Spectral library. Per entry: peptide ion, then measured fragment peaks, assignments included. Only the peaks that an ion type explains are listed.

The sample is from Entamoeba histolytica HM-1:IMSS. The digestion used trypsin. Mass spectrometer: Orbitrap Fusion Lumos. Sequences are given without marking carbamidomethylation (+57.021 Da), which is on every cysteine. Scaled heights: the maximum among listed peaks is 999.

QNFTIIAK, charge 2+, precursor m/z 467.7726
- 101.071 <290> = a1
- 120.081 <982> = imm(F)
- 129.102 <704> = y1-H2O
- 130.086 <430> = y1-NH3
- 147.113 <865> = y1
- 185.129 <59> = internal IA
- 187.144 <70> = internal TI-CO
- 197.128 <145> = internal TI-H2O
- 199.180 <120> = internal II-CO
- 200.140 <155> = y2-H2O
- 201.124 <65> = y2-NH3
- 215.139 <149> = internal TI
- 218.150 <999> = y2
- 221.129 <69> = internal FT-CO
- 225.098 <163> = b2-H2O
- 226.082 <201> = b2-NH3
- 227.175 <79> = internal II
- 231.113 <61> = internal FT-H2O
- 243.110 <99> = b2
- 249.124 <83> = internal FT
- 331.234 <654> = y3
- 344.196 <94> = internal FTI-H2O
- 362.208 <56> = internal FTI
- 373.151 <100> = b3-NH3
- 444.318 <419> = y4
- 458.767 <413> = parent-H2O^2
- 473.214 <145> = b4-H2O
- 474.197 <152> = b4-NH3
- 545.366 <441> = y5
- 586.298 <318> = b5-H2O
- 692.433 <286> = y6
- 699.382 <181> = b6-H2O
- 770.419 <59> = b7-H2O
- 806.475 <102> = y7
P(correct): 99%

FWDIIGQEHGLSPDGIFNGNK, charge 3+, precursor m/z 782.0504
- 201.123 <206> = internal LS
- 229.118 <167> = internal DI
- 261.156 <154> = y2
- 299.171 <57> = internal IGQ
- 302.114 <264> = internal WD
- 306.160 <980> = a2
- 318.177 <226> = y3
- 334.155 <576> = b2
- 342.202 <93> = internal DII
- 415.196 <158> = y4-NH3
- 432.220 <257> = y4
- 449.182 <999> = b3
- 452.188 <93> = internal GQEH
- 534.272 <104> = a4
- 562.264 <193> = b4
- 579.288 <362> = y5
- 678.338 <176> = y13^2
- 749.393 <381> = y7
- 826.890 <73> = b15^2
- 835.399 <424> = y16^2
- 864.421 <74> = y8
- 883.432 <87> = b16^2
- 891.942 <327> = y17^2
- 944.451 <104> = y9-NH3
- 948.484 <167> = y18^2
- 961.472 <502> = y9
- 997.487 <111> = y19-NH3^2
- 1005.997 <448> = y19^2
- 1031.480 <56> = y10-NH3
- 1048.505 <376> = y10
- 1099.036 <68> = y20^2
- 1161.590 <109> = y11
- 1201.583 <57> = y12-NH3
- 1218.611 <401> = y12
- 1355.672 <209> = y13
- 1484.716 <63> = y14
- 1669.792 <71> = y16
P(correct): 99%

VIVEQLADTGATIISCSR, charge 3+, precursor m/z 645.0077
- 175.119 <188> = y1
- 185.165 <562> = a2
- 213.160 <392> = b2
- 312.228 <75> = b3
- 357.176 <151> = internal VEQ
- 422.181 <130> = y3
- 470.261 <93> = internal IVEQ
- 509.214 <695> = y4
- 569.328 <82> = b5
- 622.297 <999> = y5
- 682.412 <102> = b6
- 735.383 <368> = y6
- 836.428 <212> = y7
- 907.466 <82> = y8
- 946.480 <92> = y9-H2O
- 964.494 <83> = y9
- 1233.586 <98> = y12-H2O
P(correct): 99%

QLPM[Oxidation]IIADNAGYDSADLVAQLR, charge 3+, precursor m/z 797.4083
- 175.119 <494> = y1
- 214.155 <276> = a2
- 242.150 <245> = b2
- 288.203 <283> = y2
- 300.157 <170> = internal IAD
- 301.114 <292> = internal ADN
- 358.180 <362> = internal LPM[Oxidation]
- 416.262 <233> = y3
- 471.266 <206> = internal LPM[Oxidation]I
- 487.299 <999> = y4
- 582.298 <181> = b5-NH3
- 586.368 <708> = y5
- 599.324 <179> = b5
- 699.450 <376> = y6
- 712.404 <232> = b6
- 814.480 <816> = y7
- 885.513 <315> = y8
- 972.547 <611> = y9
- 1066.524 <219> = b10-NH3
- 1087.577 <794> = y10
- 1250.647 <221> = y11
- 1307.652 <349> = y12
P(correct): 99%

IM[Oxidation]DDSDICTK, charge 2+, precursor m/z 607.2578
- 129.102 <395> = y1-H2O
- 130.086 <200> = y1-NH3
- 133.043 <180> = imm(C(cam))
- 147.113 <202> = y1
- 197.129 <140> = b2-CH4SO
- 230.149 <81> = y2-H2O
- 248.161 <233> = y2
- 261.127 <152> = b2
- 408.191 <514> = y3
- 521.277 <277> = y4
- 575.258 <238> = parent-CH4SO^2
- 636.300 <229> = y5
- 723.331 <446> = y6
- 838.356 <405> = y7
- 953.388 <999> = y8
- 1036.423 <297> = y9-CH4SO
- 1100.421 <349> = y9
P(correct): 99%

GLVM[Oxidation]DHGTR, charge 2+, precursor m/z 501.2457
- 110.071 <579> = imm(H)
- 143.118 <999> = a2
- 171.113 <542> = b2
- 175.119 <188> = y1
- 270.180 <224> = b3
- 333.189 <277> = y3
- 334.659 <354> = y6-CH4SO^2
- 366.659 <163> = y6^2
- 384.195 <473> = y7-CH4SO^2
- 416.191 <605> = y7^2
- 470.250 <638> = y4
- 585.276 <437> = y5
- 668.312 <762> = y6-CH4SO
- 732.309 <553> = y6
- 767.379 <493> = y7-CH4SO
- 831.379 <270> = y7
P(correct): 99%